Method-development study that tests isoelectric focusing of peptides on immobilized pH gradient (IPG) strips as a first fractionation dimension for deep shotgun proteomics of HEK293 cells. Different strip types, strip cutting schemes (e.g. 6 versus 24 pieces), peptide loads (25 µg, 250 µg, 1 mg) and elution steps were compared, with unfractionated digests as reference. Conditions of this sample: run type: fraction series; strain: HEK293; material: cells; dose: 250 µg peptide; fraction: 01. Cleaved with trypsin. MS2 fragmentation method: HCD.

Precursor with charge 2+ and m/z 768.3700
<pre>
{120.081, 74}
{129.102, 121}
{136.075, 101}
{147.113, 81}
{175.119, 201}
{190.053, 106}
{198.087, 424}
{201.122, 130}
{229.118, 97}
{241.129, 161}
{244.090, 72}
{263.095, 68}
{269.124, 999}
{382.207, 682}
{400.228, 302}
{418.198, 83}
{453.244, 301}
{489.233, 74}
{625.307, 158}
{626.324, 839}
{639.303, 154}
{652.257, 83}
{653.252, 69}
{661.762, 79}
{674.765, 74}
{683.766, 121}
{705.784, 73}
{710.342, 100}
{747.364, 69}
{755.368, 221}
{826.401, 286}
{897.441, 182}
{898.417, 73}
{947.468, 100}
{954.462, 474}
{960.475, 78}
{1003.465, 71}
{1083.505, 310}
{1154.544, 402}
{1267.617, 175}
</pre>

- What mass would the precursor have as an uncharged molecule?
  1534.725 Da, calculated as (m/z − 1.00728) × 2.

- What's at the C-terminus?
  R = arginine.

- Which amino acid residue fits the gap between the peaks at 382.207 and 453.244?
  The gap amounts to 71.037; the matching residue is alanine (A) at residue mass 71.037.

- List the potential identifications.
  1. [+43.0058]-PGALAEGAAEPEPQR, 99%

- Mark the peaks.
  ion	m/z
y1+	175.119
y3+	400.228
y5+	626.324
y6+	755.368
y7+	826.401
y8+	897.441
y9+	954.462
y10+	1083.505
y11+	1154.544
y12+	1267.617
b2+	198.087
b3+	269.124
b4+	382.207
b5+	453.244
b7+	639.303
b8+	710.342
y12-H2O++	625.307
a3+	241.129

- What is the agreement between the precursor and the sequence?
  Error -7.9 ppm vs. calculated m/z 768.3761.

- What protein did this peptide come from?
  Telomeric repeat-binding factor 2-interacting protein 1 (TERF2IP, Q9NYB0), residues 115 to 129.